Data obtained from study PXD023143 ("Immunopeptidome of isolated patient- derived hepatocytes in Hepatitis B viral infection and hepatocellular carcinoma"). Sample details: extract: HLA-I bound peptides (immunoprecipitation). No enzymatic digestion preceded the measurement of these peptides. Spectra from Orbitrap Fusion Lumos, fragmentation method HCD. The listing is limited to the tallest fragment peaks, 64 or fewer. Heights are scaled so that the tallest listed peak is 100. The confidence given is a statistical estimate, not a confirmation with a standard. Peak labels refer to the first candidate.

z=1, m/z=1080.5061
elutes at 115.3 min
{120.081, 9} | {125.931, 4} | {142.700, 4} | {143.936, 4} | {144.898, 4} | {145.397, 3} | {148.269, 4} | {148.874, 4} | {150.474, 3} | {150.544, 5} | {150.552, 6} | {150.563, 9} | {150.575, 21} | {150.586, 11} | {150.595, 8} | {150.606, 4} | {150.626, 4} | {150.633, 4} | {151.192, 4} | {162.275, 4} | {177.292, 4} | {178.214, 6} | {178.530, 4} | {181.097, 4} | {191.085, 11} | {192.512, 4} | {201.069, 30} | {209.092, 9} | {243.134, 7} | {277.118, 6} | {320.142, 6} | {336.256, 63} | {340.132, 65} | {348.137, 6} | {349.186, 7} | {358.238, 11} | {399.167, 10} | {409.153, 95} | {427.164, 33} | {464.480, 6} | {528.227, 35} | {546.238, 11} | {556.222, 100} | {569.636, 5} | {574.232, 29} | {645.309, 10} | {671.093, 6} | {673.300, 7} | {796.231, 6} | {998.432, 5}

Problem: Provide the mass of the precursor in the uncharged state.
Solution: 1079.499 Da [(m/z − 1.00728) × 1].

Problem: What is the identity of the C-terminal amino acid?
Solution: Phenylalanine, F.

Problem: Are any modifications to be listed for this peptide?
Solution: Yes, the peptide is modified: cyclisation to pyroglutamate on the N-terminus.

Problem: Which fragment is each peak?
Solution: 209.092 = b2 +(-17.03)-QP; 340.132 = b3 +M; 427.164 = b4 +S; 574.232 = b5 +F; 673.300 = b6 +V; 277.118 = y2-H2O; 409.153 = b4-H2O; 556.222 = b5-H2O; 181.097 = a2; 399.167 = a4; 546.238 = a5; 645.309 = a6; 243.134 = LE internal; 120.081 = immonium F

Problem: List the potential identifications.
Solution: (-17.03)-QPMSFVLEF (prob. 99%)

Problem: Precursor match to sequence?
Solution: Theoretical m/z = 1080.5070, thus error = -0.9 ppm.

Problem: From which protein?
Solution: Nucleosome assembly protein 1-like 4 (NAP1L4, Q99733), residues 200 to 208; number of other genes with the same peptide: 1.

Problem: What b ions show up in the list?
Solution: b2, b3, b4, b5 and b6.

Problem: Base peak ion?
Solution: The peak at m/z 556.222 is b5-H2O: the first 5 residues (QPMSF), charge 1+ after loss of water.